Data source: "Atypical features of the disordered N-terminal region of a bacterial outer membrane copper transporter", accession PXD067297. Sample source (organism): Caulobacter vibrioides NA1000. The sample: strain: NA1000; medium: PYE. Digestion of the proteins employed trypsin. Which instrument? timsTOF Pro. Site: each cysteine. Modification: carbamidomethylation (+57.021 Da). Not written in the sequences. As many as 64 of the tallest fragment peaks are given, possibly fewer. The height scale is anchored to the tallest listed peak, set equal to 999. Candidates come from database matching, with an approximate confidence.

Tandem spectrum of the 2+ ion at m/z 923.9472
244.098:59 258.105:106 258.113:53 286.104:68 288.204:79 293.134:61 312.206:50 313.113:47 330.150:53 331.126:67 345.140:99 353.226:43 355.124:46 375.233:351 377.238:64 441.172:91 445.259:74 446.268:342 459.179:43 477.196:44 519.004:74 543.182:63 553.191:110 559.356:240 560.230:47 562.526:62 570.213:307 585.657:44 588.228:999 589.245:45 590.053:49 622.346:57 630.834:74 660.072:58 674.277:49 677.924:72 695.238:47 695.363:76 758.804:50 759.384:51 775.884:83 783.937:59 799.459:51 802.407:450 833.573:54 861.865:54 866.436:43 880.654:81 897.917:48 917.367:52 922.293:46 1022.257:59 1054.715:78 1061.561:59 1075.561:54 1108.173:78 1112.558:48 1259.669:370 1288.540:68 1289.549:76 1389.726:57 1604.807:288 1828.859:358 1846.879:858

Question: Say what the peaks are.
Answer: [(288.204, "y2 +IR"), (375.233, "y3 +S"), (446.268, "y4 +A"), (559.356, "y5 +L"), (1061.561, "y9"), (1259.669, "y11 +PT"), (802.407, "y14^2 +SQE"), (866.436, "y15^2 +Q"), (331.126, "b3 +DQS"), (459.179, "b4 +Q"), (588.228, "b5 +E"), (917.367, "b8 +PTM"), (1288.540, "b11 +EEI"), (313.113, "b3-H2O"), (441.172, "b4-H2O"), (570.213, "b5-H2O"), (560.230, "a5"), (1846.879, "prec"), (330.150, "internal PTM"), (345.140, "internal SQE"), (1289.549, "b11 isotope")]

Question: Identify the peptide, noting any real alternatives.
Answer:
1. DQSQEPTMEEILASIR (99%)

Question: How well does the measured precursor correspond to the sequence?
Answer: Computed m/z 923.9462, giving +1.1 ppm error.

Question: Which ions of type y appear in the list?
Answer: y2, y3, y4, y5, y9, y11, y14 and y15.

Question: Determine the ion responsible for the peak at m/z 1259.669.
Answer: At m/z 1259.669 the ion is y11, which denotes the last 11 residues (PTMEEILASIR), charge 1+.

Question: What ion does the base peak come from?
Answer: The annotation at m/z 588.228 is b5, which stands for the first 5 residues (DQSQE), charge 1+.